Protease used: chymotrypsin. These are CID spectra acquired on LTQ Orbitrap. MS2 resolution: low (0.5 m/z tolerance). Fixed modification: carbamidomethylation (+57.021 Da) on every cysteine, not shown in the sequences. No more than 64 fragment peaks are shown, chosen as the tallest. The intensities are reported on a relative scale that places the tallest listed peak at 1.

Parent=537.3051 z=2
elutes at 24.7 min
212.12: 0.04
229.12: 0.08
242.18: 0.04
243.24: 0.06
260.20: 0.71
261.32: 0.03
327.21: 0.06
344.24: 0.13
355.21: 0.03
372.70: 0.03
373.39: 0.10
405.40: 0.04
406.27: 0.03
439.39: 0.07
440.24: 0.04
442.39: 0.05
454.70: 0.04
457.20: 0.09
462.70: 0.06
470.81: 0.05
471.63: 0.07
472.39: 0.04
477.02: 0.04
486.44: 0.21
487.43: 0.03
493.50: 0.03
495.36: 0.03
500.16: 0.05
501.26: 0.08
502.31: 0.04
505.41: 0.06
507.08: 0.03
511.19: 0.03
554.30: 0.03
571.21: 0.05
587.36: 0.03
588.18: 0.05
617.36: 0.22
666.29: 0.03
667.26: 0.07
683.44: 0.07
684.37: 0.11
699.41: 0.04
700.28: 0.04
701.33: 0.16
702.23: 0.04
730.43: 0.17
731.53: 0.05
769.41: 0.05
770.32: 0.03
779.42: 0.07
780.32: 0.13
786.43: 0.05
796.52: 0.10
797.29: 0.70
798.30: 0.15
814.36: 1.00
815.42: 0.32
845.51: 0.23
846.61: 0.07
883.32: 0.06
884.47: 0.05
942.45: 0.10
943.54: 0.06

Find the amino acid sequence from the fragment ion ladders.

Precursor: m/z 537.3051; charge: 2+; neutral mass: 1072.596 Da.

y ions: C-terminus first, starting mass water plus a proton (19.018):
y2 260.20: +241.18 = a gap, perhaps K/Q + L/I
y3 373.39: +113.19 = L/I
y4 486.44: +113.05 = L/I
y5 617.36: +130.92 = M
y6 730.43: +113.07 = L/I
y7 845.51: +115.08 = D
Subtract the last y ion from the whole peptide (MH+): 228.09 = a gap, perhaps D + L/I, or E + V, or M + P, or N + N

b series from the N-terminal end, starting value H+ (1.007):
b2 229.12: +228.11 = a gap, perhaps D + L/I, or E + V, or M + P, or N + N
b3 344.24: +115.12 = D
b4 457.20: +112.96 = L/I
b5 588.18: +130.98 = M
b6 701.33: +113.15 = L/I
b7 814.36: +113.03 = L/I
b8 942.45: +128.09 = K/Q
From the final b ion to the full peptide (MH+, water subtracted): 113.14 = L/I

Together the steps give [228.11 Da]DLMLL(K/Q)L, with each open stretch written as its mass. L stands for leucine or isoleucine, which have the same mass.

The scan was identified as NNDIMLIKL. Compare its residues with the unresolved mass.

NN accounts for the 228.11 gap (calc. 228.086).
Total: 1072.595 Da calculated, 1072.596 Da from the precursor.

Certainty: near certain, 99%
Peaks accounted for: b2-NH3 212.12; b2 229.12; y2-H2O 242.18; y2-NH3 243.24; y2 260.20; b3 344.24; y3 373.39; b4 457.20; y4 486.44; y4 isotope 487.43; b5-NH3 571.21; b5 588.18; y5 617.36; b6-NH3 684.37; b6 701.33; b6 isotope 702.23; y6 730.43; y6 isotope 731.53; a7 786.43; b7-H2O 796.52; b7-NH3 797.29; b7-NH3 isotope 798.30; b7 814.36; b7 isotope 815.42; y7 845.51; y7 isotope 846.61; b8 942.45; b8 isotope 943.54